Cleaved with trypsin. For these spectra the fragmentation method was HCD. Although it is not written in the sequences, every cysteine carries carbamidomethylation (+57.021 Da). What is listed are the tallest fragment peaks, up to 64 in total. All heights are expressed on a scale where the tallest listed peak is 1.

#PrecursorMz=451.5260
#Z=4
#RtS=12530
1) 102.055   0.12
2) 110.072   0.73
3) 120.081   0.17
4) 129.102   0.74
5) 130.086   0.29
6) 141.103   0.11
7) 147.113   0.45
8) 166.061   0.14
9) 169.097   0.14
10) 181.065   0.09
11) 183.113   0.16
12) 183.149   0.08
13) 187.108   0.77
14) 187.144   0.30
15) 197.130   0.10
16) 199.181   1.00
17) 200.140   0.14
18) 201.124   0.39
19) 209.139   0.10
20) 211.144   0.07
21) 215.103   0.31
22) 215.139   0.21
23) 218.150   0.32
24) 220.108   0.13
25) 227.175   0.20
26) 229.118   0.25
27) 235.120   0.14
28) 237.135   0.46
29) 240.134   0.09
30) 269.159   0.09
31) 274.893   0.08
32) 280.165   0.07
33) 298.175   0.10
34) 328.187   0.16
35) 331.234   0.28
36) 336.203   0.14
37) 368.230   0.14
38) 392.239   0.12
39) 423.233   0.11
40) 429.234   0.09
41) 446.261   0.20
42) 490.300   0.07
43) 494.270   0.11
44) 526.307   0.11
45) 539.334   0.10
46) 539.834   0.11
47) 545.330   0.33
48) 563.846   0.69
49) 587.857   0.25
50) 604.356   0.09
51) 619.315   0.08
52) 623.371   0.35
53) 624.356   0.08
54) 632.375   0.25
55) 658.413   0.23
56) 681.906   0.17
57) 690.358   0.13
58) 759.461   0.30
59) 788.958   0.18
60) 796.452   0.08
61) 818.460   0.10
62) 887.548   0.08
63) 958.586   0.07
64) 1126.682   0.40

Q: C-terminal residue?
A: The residue is lysine (K).

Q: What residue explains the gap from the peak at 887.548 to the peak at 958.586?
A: Observed difference: 71.038. Matching residue: alanine (A). Residue mass: 71.037.

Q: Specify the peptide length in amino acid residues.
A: The peptide is 17 residues long.

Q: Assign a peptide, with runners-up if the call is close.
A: LLDVVHPAAKTLVDIAK (0.99)

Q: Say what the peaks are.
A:
110.072,immonium H
129.102,y1-H2O+
130.086,y1-NH3+
141.103,internal-PA-CO
147.113,y1+
169.097,internal-PA
187.108,internal-DV-CO
187.144,internal-TL-CO
197.130,internal-TL-H2O
199.181,a2+
200.140,y2-H2O+
201.124,y2-NH3+
209.139,internal-VH-CO
215.103,internal-DV
215.139,internal-TL
218.150,y2+
227.175,b2+
229.118,internal-LD
235.120,internal-HP
237.135,internal-VH
240.134,internal-PAA
328.187,internal-LDV
331.234,y3+
336.203,internal-VVH
368.230,internal-PAAK
429.234,y4-NH3+
446.261,y4+
526.307,y15+++
545.330,y5+
563.846,y11++
623.371,y12-H2O++
632.375,y12++
658.413,y6+
681.906,y13++
759.461,y7+
788.958,y15++
887.548,y8+
958.586,y9+
1126.682,y11+

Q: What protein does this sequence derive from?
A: T-complex protein 1 subunit eta (CCT7, Q99832), residues 68 to 84.

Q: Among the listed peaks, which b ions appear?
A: b2.

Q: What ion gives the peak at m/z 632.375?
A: m/z 632.375: y12++, the last 12 residues (HPAAKTLVDIAK), charge 2+.

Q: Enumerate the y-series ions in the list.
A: y1, y2, y3, y4, y5, y6, y7, y8, y9, y11, y12, y13 and y15.